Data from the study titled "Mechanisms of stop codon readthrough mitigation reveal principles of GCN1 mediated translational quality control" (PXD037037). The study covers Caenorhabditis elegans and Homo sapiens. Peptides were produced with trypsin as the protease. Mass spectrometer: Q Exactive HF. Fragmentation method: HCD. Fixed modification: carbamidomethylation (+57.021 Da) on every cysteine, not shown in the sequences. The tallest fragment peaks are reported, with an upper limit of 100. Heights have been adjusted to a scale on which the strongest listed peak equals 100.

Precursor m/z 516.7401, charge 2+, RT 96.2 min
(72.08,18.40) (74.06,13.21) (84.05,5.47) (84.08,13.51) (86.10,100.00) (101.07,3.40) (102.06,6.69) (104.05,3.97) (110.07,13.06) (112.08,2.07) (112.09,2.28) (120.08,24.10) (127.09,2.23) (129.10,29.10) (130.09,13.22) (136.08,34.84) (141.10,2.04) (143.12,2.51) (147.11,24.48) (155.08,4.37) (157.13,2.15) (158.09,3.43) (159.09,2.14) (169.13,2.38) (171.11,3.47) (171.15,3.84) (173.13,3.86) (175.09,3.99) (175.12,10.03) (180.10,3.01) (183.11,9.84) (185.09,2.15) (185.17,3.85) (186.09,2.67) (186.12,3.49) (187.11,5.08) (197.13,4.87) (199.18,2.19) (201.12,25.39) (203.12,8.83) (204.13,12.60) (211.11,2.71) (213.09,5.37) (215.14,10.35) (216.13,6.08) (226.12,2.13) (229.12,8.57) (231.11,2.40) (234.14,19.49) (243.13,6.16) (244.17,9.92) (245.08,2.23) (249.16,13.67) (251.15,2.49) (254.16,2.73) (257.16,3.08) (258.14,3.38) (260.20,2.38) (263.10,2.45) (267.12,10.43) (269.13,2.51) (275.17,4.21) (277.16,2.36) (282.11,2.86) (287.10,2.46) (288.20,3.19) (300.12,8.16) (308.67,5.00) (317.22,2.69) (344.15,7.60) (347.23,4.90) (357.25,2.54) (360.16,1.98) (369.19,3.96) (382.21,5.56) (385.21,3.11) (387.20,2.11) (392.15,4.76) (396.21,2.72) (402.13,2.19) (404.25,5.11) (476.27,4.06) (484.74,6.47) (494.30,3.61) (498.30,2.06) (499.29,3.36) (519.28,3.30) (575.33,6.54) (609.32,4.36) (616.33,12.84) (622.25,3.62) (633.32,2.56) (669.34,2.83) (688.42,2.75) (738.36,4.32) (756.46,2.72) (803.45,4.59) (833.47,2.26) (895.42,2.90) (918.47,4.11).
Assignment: M(ox)FEDFLSK
Reliability: fairly high, 85%
Not ruled out: MYDEFLSK [very low, 15%]
PTMs: oxidation on M1; Chemical formula: C47H69N9O15S; Theoretical neutral mass: 1031.4634 Da; Mass error: +2.2 ppm; Matched intensity: 41%; Backbone bonds with an ion: 6 of 7; From protein: Enhancer of rudimentary homolog 2 (erh-2, Q20057); Protein positions: 38-45; Organism: Caenorhabditis elegans; Neutral mass: 1031.466 Da; Order taken from the database: M1-F2
Explained peaks under the best match: 84.05 imm E-H2O | 84.08 imm K-NH3 | 86.10 imm L/I | 102.06 imm E | 104.05 imm M | 120.08 imm F | 129.10 y1-H2O+ | 130.09 y1-NH3+ | 147.11 y1+ | 216.13 y2-H2O+ | 231.11 b2-CH4SO+ | 234.14 y2+ | 267.12 a2+ | 347.23 y3+ | 392.15 int FED | 484.74 p-CH4SO++ | 494.30 y4+ | 609.32 y5+ | 622.25 b5-CH4SO+ | 738.36 y6+